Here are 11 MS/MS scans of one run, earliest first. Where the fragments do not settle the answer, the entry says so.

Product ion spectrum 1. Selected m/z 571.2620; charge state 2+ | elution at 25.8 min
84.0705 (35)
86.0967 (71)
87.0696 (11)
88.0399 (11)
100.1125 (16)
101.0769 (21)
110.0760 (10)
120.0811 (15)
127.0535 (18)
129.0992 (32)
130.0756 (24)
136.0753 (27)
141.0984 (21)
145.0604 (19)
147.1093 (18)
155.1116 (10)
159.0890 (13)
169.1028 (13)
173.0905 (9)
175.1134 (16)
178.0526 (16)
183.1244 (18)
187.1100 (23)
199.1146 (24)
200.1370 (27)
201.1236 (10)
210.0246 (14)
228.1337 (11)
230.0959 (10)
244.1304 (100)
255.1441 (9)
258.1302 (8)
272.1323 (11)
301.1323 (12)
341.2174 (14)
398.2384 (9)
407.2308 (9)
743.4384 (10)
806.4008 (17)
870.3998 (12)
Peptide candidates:
1. (+57.02)-DVDNAYM(+15.99)IK 0.20
2. D(+57.02)VDNAYM(+15.99)IK 0.10
3. something unlisted 0.70
Observed mass: 1140.509 Da
Annotated peaks for the leading candidate: imm L/I 86.0967; imm D 88.0399; imm Y 136.0753; a1 145.0604; a2 244.1304; y3 407.2308; y7-CH4SO 806.4008; y7 870.3998

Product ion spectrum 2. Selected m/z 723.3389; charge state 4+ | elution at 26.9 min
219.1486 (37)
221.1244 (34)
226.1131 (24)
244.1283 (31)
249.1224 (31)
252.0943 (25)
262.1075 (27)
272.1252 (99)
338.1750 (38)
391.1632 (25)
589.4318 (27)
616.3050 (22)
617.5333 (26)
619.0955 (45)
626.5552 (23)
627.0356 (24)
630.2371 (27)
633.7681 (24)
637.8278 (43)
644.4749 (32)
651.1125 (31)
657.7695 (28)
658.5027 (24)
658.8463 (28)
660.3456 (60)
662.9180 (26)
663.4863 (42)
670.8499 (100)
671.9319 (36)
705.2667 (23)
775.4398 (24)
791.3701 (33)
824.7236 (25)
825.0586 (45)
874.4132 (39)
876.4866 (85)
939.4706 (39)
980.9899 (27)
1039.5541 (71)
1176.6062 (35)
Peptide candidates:
1. GDVFTC(+57.02)SVM(+15.99)HEALHNHYTQK(+57.02)SISR 0.35
2. something unlisted 0.65
Observed mass: 2889.326 Da
Annotated peaks: a3 244.1283; b3 272.1252; y6 775.4398; y20+++ 824.7236; y20+++ isotope 825.0586; y7 876.4866; y15++ 939.4706; y8 1039.5541; y9 1176.6062

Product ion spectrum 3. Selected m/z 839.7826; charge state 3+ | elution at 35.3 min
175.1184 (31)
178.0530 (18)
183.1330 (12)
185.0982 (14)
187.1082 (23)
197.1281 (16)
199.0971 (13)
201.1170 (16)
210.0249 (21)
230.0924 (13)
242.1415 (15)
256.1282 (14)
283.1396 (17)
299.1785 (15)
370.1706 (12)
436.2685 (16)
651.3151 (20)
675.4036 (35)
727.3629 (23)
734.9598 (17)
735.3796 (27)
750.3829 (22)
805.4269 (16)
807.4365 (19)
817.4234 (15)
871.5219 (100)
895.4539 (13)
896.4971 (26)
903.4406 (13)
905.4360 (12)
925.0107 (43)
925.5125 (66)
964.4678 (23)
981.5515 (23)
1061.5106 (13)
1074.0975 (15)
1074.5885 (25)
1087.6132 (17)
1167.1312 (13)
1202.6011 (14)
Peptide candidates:
1. SPGQGQ(+0.98)LGPLLGQPQPRPPPQGGPR 0.55
2. SPGQGQLGPLLGQPQPRPPPQGGPR as its M+1 isotope 0.20
3. SPGQ(+0.98)GQLGPLLGQPQPRPPPQGGPR 0.10
4. something unlisted 0.15
Observed mass: 2516.326 Da
Annotated peaks for the leading candidate: y1 175.1184; y4-NH3++ 185.0982; internal PGQ 283.1396; b4 370.1706; y8 805.4269; y17++ 896.4971; y18++ 925.0107; y18++ isotope 925.5125; y19++ 981.5515; y21++ 1074.5885; y23++ 1167.1312

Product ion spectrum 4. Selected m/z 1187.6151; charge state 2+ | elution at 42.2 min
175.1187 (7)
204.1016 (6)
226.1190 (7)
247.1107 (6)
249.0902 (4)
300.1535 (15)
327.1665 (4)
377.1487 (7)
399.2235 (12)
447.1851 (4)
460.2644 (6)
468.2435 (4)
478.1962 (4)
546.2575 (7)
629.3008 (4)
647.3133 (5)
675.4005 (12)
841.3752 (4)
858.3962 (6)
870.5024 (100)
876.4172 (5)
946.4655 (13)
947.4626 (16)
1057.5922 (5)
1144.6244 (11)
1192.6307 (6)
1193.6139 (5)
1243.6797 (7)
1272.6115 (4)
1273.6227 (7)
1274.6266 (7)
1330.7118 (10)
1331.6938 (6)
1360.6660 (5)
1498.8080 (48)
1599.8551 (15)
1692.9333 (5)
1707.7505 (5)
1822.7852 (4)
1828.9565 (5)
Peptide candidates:
1. ADIVM(+15.99)TQTPASVSE(+57.02)PVGGTVTIK 0.70
2. something unlisted 0.30
Observed mass: 2373.216 Da
Annotated peaks: internal VM(+15.99) 247.1107; internal M(+15.99)T 249.0902; b3 300.1535; internal QTP 327.1665; internal M(+15.99)TQ 377.1487; b4 399.2235; internal M(+15.99)TQT 478.1962; b5 546.2575; b6-H2O 629.3008; b6 647.3133; y7 675.4005; b8-H2O 858.3962; b8 876.4172; y10 1057.5922; y11 1144.6244; y12 1243.6797; y13 1330.7118; y15 1498.8080; y16 1599.8551; y18 1828.9565

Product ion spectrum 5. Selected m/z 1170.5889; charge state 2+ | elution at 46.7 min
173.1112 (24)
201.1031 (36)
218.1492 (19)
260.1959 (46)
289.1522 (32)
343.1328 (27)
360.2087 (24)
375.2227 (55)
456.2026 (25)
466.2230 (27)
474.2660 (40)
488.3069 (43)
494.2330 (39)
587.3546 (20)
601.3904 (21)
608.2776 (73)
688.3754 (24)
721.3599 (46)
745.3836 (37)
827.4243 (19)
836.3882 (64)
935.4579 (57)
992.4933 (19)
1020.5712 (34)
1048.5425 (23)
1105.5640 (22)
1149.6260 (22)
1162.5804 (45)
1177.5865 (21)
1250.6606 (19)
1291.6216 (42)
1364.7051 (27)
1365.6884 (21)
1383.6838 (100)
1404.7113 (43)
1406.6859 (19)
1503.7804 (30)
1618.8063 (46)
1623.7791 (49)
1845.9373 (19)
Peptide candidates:
1. MC(+57.02)RNIFVLQQNLTNITMSR as its M+1 isotope 0.50
2. MC(+57.02)RNIFLVQQNLTNITMSR as its M+1 isotope 0.10
3. something unlisted 0.40
Observed mass: 2339.163 Da (M+1 peak)
Annotated peaks for the leading candidate: y4 494.2330; y6 721.3599; b9 1162.5804; y10 1177.5865; b13 1618.8063; b15 1845.9373

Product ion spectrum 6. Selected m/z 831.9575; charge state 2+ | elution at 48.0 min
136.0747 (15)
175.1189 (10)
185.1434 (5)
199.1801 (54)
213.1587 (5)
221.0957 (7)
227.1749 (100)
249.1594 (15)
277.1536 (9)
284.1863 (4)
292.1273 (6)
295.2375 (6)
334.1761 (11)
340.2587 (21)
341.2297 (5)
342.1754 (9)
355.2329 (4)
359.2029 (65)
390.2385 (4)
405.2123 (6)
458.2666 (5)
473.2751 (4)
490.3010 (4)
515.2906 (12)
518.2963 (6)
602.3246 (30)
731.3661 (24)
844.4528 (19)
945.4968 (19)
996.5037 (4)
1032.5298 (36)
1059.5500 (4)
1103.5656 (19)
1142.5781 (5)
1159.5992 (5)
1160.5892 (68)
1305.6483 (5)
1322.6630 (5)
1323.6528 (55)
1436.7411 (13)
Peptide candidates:
1. LLIYTASDLASGVPSR 0.75
2. something unlisted 0.25
Observed mass: 1661.900 Da
Annotated peaks: imm Y 136.0747; y1 175.1189; a2 199.1801; b2 227.1749; internal IY-CO 249.1594; internal IY 277.1536; b3 340.2587; y3-NH3 342.1754; y3 359.2029; internal LIY 390.2385; y4 458.2666; y5 515.2906; y6 602.3246; y11 1059.5500; y12-H2O 1142.5781; y12 1160.5892; y13-H2O 1305.6483; y13 1323.6528; y14 1436.7411

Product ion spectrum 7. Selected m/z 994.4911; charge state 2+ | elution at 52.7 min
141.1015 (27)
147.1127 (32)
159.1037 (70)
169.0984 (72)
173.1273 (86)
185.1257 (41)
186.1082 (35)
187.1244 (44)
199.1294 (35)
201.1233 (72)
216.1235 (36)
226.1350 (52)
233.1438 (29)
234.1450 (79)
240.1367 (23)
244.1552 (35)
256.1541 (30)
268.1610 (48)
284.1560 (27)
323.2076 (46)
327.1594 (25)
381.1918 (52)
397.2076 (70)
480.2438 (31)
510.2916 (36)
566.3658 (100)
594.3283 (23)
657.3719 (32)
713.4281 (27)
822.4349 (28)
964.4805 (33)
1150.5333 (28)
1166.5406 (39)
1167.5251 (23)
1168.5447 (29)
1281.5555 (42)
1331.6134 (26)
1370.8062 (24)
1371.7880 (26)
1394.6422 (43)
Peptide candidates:
1. NTPPILDSD(+57.02)GTYFLYSK 0.25
2. (+57.02)-NTPPILDSDGTYFLYSK 0.05
3. something unlisted 0.70
Observed mass: 1986.968 Da
Annotated peaks for the leading candidate: y1 147.1127; y2 234.1450; y3 397.2076; y4 510.2916; y9 1150.5333; b11 1168.5447; b12 1331.6134

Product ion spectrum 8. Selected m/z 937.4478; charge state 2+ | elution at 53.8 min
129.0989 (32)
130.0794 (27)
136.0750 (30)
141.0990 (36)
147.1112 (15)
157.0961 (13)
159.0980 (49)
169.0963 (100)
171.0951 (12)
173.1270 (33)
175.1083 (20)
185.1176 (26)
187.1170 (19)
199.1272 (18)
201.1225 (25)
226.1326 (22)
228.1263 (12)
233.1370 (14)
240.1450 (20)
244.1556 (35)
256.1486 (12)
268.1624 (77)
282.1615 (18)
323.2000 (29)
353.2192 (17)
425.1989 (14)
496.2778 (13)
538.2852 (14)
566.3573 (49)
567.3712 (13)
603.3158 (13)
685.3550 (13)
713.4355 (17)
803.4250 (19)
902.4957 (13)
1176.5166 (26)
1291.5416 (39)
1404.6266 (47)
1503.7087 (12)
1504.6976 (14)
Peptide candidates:
1. TTPAVLDSDGSYFLYN(-17.03)K 0.35
2. something unlisted 0.65
Observed mass: 1872.881 Da
Annotated peaks: imm Y 136.0750; y1 147.1112; a2 175.1083; y10 1176.5166; y11 1291.5416; y12 1404.6266

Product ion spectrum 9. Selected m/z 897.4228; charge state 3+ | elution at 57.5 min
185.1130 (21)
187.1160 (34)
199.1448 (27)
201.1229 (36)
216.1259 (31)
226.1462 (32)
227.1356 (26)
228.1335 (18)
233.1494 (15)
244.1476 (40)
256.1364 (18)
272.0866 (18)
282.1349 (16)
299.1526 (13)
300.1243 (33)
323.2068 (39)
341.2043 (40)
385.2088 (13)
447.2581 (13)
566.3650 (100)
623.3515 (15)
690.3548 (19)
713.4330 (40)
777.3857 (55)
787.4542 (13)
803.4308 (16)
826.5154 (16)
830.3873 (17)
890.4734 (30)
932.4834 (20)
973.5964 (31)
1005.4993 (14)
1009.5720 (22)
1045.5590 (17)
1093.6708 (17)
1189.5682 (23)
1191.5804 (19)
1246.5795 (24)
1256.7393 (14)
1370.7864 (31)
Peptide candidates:
1. ISGAGMERM(+15.99)GAGLGHGMDRVGSEIER as its M+1 isotope 0.15
2. ISGAGMERMGAGLGHGM(+15.99)DRVGSEIER as its M+1 isotope 0.15
3. ISGAGM(+15.99)ERMGAGLGHGMDRVGSEIER as its M+1 isotope 0.15
4. something unlisted 0.55
Observed mass: 2689.247 Da (M+1 peak)
Annotated peaks for the leading candidate: b2 201.1229; y6 690.3548; y24+++ 830.3873; y10 1191.5804

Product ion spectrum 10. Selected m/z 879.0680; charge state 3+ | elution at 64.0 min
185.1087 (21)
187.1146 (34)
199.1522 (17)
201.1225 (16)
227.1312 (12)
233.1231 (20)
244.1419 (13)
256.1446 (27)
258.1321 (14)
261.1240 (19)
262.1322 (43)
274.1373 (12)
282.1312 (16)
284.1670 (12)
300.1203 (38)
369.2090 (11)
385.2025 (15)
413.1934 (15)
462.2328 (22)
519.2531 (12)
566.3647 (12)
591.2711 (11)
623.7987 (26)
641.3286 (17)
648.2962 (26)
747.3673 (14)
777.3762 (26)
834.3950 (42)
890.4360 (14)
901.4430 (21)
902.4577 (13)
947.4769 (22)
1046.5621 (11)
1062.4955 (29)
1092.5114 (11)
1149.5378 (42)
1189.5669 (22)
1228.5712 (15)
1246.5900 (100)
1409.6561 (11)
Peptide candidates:
1. SVSLTC(+57.02)M(+15.99)INGFYPSDISVE(+57.02)WEK 0.25
2. SVSLTC(+57.02)M(+15.99)INGFYPSDISVEWE(+57.02)K 0.15
3. something unlisted 0.60
Observed mass: 2634.182 Da
Annotated peaks for the leading candidate: internal SL 201.1225; internal M(+15.99)I 261.1240; b3 274.1373; internal PSD 300.1203; b4-H2O 369.2090; y3 462.2328; y10++ 623.7987; b6 648.2962; y5 747.3673; y6 834.3950; y7 947.4769; y8 1062.4955; y9 1149.5378; y10-H2O 1228.5712; y10 1246.5900; y11 1409.6561

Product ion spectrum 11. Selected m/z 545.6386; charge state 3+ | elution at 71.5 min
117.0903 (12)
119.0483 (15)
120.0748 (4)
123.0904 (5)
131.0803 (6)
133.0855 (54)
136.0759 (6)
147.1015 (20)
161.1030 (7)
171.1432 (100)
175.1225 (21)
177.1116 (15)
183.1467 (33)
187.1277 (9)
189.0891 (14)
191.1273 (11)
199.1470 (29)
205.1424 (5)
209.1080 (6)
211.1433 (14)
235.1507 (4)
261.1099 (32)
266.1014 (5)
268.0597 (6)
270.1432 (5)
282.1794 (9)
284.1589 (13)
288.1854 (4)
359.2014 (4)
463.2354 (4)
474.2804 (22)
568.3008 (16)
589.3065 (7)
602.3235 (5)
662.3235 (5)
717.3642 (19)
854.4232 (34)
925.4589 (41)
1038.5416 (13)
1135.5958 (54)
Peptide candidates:
1. LLQLQEQMRALYK as its M+1 isotope 0.35
2. LLQLQ(+0.98)EQMRALYK 0.10
3. LLQ(+0.98)LQEQMRALYK 0.05
4. something unlisted 0.50
Observed mass: 1633.894 Da (M+1 peak)
Annotated peaks for the leading candidate: imm Y 136.0759; y8 1038.5416

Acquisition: organism=Mus musculus. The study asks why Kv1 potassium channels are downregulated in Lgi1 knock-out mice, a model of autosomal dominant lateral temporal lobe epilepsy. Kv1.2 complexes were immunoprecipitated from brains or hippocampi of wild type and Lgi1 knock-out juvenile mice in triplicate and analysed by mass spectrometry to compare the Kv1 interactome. Digest: trypsin. MS/MS acquired on Q Exactive.